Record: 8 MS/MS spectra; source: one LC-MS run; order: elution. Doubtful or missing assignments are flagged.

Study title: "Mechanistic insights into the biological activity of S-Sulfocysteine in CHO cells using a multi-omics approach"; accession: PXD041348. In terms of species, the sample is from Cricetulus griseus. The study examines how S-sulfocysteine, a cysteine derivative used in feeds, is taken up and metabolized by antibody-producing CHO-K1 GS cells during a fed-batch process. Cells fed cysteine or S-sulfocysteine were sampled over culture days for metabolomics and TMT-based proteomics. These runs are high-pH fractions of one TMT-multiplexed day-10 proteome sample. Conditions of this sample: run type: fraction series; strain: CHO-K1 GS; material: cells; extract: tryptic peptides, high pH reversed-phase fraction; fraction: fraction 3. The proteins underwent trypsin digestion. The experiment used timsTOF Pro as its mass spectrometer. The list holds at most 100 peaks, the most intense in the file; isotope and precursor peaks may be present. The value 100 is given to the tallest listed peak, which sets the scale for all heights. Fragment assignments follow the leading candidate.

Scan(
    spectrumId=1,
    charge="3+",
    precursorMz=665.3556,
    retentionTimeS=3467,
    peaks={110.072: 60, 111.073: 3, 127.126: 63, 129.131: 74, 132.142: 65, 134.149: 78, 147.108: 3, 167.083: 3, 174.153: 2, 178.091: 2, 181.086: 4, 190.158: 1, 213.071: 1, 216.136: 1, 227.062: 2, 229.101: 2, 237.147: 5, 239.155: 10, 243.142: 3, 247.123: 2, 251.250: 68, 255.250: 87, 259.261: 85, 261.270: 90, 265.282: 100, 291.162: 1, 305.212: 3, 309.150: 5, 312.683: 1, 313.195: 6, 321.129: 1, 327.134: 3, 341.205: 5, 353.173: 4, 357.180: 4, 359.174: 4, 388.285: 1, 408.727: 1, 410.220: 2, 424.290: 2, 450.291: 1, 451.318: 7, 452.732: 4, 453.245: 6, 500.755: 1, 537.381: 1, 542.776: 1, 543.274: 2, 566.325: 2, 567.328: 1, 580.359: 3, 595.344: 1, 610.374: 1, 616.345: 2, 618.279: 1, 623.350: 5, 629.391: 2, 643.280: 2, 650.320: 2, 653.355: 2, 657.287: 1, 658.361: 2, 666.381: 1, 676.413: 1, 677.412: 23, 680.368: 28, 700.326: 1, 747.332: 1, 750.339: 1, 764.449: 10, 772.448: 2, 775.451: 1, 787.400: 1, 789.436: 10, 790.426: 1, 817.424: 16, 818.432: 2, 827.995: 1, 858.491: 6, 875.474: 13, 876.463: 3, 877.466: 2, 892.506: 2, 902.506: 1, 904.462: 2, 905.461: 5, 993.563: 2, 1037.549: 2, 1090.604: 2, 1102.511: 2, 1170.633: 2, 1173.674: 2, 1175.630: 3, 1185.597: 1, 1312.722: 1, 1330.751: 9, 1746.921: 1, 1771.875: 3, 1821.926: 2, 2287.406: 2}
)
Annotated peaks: 110.072 immonium H; 127.126 tag reporter; 129.131 tag reporter; 132.142 tag reporter; 134.149 tag reporter; 305.212 intact tag; 424.290 a1; 451.318 y1; 452.732 b6^2; 542.776 b8-H2O^2; 543.274 b8-NH3^2; 566.325 b2; 567.328 b2 M+1; 580.359 y2; 595.344 a3; 623.350 b3; 650.320 b10-H2O^2; 677.412 y3; 680.368 b4; 764.449 y4; 789.436 a5; 817.424 b5; 818.432 b5 M+1; 875.474 y5-NH3; 876.463 a6; 877.466 a6 M+1; 892.506 y5; 904.462 b6; 993.563 y6; 1090.604 y7
Leading candidate: (tmtpro)-FNGGHSPTQSPEK(tmtpro)
Reliability: 0.99
Mass error: -3.2 ppm

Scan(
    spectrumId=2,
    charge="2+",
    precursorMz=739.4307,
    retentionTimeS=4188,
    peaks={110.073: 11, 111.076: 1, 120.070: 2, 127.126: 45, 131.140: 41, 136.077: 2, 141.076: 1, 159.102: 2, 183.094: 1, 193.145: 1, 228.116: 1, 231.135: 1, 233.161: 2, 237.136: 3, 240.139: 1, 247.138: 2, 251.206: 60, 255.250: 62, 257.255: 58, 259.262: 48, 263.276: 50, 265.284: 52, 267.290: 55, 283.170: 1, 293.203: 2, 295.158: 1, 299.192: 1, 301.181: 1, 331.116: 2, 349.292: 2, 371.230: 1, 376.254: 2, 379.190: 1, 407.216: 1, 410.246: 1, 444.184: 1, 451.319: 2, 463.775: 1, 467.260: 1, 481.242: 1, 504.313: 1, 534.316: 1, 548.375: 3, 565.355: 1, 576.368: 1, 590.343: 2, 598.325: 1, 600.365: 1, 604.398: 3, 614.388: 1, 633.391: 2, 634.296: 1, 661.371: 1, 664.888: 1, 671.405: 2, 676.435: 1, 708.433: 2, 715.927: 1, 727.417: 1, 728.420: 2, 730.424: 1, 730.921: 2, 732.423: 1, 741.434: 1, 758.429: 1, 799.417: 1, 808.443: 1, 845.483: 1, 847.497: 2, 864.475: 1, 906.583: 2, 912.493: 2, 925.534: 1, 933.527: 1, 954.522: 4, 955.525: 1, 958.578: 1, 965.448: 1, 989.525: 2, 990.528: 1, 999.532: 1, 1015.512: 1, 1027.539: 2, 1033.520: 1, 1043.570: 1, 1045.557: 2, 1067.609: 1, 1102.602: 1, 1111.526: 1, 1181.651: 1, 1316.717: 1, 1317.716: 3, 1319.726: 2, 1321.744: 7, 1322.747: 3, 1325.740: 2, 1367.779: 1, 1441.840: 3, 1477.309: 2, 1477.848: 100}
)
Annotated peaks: 127.126 tag reporter; 131.140 tag reporter; 136.077 immonium Y; 376.254 b1; 451.319 y1; 548.375 a3; 576.368 b3; 614.388 y2; 633.391 b4; 671.405 y3; 730.424 precursor-H2O^2; 730.921 precursor-NH3^2; 864.475 b7; 989.525 y7; 990.528 y7 M+1; 1027.539 b8; 1102.602 y8; 1477.848 precursor
Leading candidate: (tmtpro)-ALSGSSGYK(tmtpro)
Reliability: 0.90
Mass error: +2.4 ppm; Protein match: Transcription initiation factor IIE subunit beta (Gtf2e2, G3H610)

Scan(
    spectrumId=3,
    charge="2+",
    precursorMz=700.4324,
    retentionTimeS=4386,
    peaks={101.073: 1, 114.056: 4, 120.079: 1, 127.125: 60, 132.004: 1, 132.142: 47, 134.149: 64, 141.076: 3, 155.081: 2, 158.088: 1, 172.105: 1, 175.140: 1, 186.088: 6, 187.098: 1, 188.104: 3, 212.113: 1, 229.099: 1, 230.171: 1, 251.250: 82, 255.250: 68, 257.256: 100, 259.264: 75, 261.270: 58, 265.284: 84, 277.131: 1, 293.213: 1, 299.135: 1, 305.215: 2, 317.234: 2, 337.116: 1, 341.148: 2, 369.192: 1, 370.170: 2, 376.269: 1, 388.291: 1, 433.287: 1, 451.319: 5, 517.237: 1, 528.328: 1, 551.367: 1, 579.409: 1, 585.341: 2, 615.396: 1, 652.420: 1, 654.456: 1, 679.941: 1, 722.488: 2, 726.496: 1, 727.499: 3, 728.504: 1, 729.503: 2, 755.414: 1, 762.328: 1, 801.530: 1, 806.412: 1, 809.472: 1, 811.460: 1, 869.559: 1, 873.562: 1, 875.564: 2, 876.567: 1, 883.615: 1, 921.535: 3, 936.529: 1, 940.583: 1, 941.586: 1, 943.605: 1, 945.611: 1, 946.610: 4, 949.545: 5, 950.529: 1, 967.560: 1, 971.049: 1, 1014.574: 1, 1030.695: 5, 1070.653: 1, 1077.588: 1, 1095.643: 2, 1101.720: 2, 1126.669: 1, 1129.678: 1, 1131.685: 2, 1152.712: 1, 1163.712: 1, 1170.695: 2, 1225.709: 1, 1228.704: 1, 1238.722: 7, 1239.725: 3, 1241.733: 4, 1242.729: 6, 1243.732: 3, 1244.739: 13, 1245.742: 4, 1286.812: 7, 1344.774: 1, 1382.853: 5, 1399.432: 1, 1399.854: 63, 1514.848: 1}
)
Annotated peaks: 114.056 b1; 120.079 immonium F; 127.125 tag reporter; 132.142 tag reporter; 134.149 tag reporter; 299.135 b3; 305.215 intact tag; 370.170 b4; 451.319 y1; 517.237 b5; 551.367 y4^2; 615.396 y5^2; 883.615 y2; 949.545 b6; 1030.695 y3; 1101.720 y4; 1286.812 y6; 1399.854 precursor
Leading candidate: (ac)-AGQAFK(tmtpro)K(tmtpro)
Reliability: 0.90
Mass error: +1.6 ppm

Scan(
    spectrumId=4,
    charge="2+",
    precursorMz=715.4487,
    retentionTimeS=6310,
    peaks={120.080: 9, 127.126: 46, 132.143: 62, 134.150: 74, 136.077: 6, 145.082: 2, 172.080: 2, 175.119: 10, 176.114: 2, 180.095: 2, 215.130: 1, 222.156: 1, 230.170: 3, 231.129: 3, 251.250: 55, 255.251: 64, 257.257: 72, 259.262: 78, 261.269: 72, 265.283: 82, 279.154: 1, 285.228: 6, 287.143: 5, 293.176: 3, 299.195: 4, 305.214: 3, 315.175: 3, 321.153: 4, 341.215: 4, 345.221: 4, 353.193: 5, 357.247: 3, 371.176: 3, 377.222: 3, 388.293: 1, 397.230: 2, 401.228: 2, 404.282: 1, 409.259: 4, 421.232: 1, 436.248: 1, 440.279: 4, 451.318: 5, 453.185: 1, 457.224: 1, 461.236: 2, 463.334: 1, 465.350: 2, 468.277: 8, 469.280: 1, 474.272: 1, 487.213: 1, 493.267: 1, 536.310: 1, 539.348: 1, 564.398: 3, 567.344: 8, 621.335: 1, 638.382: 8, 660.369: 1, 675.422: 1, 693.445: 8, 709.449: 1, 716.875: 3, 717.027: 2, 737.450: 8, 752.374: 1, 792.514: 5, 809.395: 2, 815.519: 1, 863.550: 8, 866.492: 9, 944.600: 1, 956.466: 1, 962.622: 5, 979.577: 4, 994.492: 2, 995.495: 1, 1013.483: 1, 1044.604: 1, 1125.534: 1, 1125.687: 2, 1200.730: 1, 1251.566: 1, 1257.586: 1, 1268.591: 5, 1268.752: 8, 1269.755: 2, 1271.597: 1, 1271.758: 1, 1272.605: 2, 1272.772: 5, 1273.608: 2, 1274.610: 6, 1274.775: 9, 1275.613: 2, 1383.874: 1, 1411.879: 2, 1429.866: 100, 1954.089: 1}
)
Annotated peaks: 127.126 tag reporter; 132.143 tag reporter; 134.150 tag reporter; 136.077 immonium Y; 305.214 intact tag; 440.279 a1; 451.318 y1; 468.277 b1; 469.280 b1 M+1; 539.348 a2; 564.398 y2; 567.344 b2; 638.382 b3; 693.445 y3; 737.450 b4; 792.514 y4; 863.550 y5; 866.492 b5; 944.600 y6-H2O; 962.622 y6; 979.577 b6
Leading candidate: (tmtpro)-YVAVELK(tmtpro)
Reliability: 0.90
Mass error: -0.6 ppm
Apparently also in the isolation window: (tmtpro)-MGAGMGFGLER (2+), giving 175.119 y1; 621.335 b4; 752.374 b5; 809.395 b6; 956.466 b7; 1013.483 b8

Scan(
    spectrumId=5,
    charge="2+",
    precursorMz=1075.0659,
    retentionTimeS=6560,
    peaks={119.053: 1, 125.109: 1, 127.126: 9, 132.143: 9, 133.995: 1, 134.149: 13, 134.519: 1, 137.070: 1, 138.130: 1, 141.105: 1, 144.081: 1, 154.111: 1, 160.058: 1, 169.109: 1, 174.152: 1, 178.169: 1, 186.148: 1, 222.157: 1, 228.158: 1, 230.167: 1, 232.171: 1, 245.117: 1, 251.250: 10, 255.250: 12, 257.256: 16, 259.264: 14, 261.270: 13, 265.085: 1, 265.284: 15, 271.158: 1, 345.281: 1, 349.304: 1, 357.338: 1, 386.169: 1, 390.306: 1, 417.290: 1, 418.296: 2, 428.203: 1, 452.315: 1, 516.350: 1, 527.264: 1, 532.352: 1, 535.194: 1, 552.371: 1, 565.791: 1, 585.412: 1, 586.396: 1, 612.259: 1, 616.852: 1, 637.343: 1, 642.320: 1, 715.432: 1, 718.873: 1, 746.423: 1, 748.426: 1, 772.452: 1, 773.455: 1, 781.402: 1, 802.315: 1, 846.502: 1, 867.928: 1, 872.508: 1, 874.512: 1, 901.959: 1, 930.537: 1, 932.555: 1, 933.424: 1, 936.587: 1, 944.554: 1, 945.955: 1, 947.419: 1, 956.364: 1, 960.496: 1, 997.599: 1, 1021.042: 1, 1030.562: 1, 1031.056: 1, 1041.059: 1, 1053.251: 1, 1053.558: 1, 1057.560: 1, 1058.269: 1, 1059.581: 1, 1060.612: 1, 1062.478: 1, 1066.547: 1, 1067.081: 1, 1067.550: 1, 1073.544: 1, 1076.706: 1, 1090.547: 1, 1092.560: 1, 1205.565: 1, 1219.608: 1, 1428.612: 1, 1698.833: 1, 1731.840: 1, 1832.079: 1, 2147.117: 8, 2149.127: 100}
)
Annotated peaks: 127.126 tag reporter; 132.143 tag reporter; 134.149 tag reporter; 390.306 a1; 418.296 b1; 552.371 y2; 586.396 b3; 715.432 y3; 746.423 b4; 772.452 y4; 773.455 y4 M+1; 930.537 y6; 944.554 b6; 1059.581 b7; 1066.547 precursor-NH3^2; 1090.547 y7; 1205.565 y8; 1219.608 b8; 1698.833 b13; 1731.840 y13; 2149.127 precursor
Leading candidate: (tmtpro)-LPAC(cam)VVDC(cam)GTGYTK(tmtpro)
Reliability: 0.60

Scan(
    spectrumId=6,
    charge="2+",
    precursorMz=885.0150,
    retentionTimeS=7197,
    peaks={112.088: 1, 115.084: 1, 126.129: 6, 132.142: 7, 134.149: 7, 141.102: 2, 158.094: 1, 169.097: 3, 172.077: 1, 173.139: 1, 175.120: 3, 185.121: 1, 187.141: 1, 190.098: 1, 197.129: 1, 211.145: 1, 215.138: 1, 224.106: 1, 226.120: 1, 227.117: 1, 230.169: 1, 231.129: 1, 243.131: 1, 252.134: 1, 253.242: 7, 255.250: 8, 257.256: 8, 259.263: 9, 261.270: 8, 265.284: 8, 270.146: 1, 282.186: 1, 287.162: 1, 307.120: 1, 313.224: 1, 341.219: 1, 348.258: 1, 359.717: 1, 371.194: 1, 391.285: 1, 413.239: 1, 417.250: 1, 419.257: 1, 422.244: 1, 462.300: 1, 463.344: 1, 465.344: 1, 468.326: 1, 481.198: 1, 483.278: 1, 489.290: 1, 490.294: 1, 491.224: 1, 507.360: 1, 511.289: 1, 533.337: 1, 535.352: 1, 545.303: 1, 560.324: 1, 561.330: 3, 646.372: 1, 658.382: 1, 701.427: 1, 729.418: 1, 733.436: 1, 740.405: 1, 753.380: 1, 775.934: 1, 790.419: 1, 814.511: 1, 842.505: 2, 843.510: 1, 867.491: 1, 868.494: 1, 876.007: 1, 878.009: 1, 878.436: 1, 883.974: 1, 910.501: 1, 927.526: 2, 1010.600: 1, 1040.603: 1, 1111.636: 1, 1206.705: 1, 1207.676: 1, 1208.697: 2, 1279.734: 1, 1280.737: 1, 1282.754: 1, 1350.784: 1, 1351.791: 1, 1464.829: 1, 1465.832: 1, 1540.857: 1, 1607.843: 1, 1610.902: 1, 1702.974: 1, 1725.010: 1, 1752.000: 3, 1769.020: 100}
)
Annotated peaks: 112.088 immonium R-NH3; 126.129 tag reporter; 132.142 tag reporter; 134.149 tag reporter; 158.094 y1-NH3; 175.120 y1; 417.250 y3; 419.257 b1; 462.300 a2; 490.294 b2; 533.337 a3; 545.303 y5; 561.330 b3; 658.382 b4; 701.427 a5; 729.418 b5; 814.511 a6; 842.505 b6; 843.510 b6 M+1; 876.007 precursor-H2O^2; 910.501 y9-NH3; 927.526 y9; 1010.600 b8; 1040.603 y10; 1111.636 b9; 1206.705 b10-H2O; 1208.697 y12; 1279.734 y13; 1280.737 y13 M+1; 1350.784 y14; 1769.020 precursor
Leading candidate: (tmtpro)-NAAPALPATLGALER
Reliability: 0.90
Mass error: -0.7 ppm

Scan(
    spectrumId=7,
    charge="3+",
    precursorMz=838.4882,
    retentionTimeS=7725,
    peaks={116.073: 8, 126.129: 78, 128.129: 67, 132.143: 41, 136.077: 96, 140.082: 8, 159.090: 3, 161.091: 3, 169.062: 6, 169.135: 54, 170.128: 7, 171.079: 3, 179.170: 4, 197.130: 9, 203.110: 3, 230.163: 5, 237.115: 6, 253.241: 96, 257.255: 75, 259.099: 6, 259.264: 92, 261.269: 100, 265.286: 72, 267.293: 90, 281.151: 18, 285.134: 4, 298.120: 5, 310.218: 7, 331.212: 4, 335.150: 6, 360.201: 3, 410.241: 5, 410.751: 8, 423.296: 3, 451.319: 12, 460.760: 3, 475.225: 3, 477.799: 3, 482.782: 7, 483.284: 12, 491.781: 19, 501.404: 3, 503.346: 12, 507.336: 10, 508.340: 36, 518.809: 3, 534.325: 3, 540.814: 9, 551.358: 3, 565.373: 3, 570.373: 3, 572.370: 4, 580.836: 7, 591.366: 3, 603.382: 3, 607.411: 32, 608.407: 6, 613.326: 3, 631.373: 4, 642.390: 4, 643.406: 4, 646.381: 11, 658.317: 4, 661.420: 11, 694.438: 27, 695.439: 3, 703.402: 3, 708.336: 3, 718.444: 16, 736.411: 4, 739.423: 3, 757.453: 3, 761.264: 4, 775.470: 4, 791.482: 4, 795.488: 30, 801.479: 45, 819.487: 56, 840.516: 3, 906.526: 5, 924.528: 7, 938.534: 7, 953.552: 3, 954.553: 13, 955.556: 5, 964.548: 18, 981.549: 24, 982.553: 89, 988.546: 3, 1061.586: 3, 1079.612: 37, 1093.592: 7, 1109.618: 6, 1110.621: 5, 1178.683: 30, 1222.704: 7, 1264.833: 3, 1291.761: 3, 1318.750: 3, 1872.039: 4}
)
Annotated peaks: 126.129 tag reporter; 128.129 tag reporter; 132.143 tag reporter; 136.077 immonium Y; 169.135 int(PV-CO); 197.130 int(PV); 423.296 int(PVLI); 451.319 y1; 503.346 b2; 508.340 y2; 551.358 int(PVLIQ); 572.370 b3-H2O; 607.411 y3; 643.406 b4-H2O; 661.420 b4; 694.438 y4; 695.439 y4 M+1; 718.444 b5; 757.453 y12-H2O^2; 795.488 y5; 801.479 b6-H2O; 819.487 b6; 906.526 y6-H2O; 924.528 y6; 953.552 y16-H2O^2; 954.553 a7; 955.556 a7 M+1; 964.548 b7-H2O; 981.549 y7; 982.553 b7; 1061.586 b8-H2O; 1079.612 b8; 1109.618 y8; 1110.621 y8 M+1; 1178.683 b9; 1222.704 y9; 1291.761 b10; 1318.750 y10-NH3
Leading candidate: (tmtpro)-VVSAGTYPVLIQGETSVGK(tmtpro)
Reliability: 0.99
Mass error: +1.2 ppm

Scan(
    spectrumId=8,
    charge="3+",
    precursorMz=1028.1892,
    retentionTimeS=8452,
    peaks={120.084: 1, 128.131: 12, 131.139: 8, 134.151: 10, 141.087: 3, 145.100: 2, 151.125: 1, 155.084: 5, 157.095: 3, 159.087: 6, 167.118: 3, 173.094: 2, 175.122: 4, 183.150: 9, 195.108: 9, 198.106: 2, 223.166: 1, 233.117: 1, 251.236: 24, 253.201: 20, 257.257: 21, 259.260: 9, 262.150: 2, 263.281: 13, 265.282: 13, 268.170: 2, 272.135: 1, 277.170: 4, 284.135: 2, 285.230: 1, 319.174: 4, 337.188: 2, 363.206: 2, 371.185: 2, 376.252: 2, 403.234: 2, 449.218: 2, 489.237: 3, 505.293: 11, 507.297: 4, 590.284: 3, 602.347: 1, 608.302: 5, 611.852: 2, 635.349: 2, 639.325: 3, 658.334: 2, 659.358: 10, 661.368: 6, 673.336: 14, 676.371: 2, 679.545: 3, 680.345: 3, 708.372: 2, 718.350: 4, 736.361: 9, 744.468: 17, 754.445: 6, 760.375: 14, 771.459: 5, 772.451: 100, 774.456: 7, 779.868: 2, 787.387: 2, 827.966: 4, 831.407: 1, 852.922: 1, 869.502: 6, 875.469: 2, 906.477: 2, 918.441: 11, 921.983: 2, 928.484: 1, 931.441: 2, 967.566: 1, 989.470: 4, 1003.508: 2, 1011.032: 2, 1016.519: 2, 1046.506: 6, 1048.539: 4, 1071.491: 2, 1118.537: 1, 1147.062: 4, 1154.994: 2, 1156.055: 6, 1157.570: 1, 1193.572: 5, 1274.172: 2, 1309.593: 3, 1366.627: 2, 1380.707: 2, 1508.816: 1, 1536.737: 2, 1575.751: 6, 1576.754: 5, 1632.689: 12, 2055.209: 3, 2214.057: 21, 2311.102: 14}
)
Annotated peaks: 128.131 tag reporter; 131.139 tag reporter; 134.151 tag reporter; 175.122 y1; 262.150 y2; 319.174 y3; 376.252 b1; 505.293 b2; 602.347 b3; 659.358 b4; 673.336 y6; 754.445 b5-H2O; 760.375 y7; 772.451 b5; 779.868 y16-NH3^2; 831.407 y8; 869.502 b6; 918.441 y9; 931.441 y20^2; 989.470 y10; 1046.506 y11; 1147.062 y25-H2O^2; 1156.055 y25^2; 1193.572 y12; 1575.751 y16; 1576.754 y16 M+1; 2214.057 y24; 2311.102 y25
Leading candidate: (tmtpro)-AEPGLPPPASGTAGPLGDFGASASPWAGSR
Reliability: 0.99
Mass error: -0.7 ppm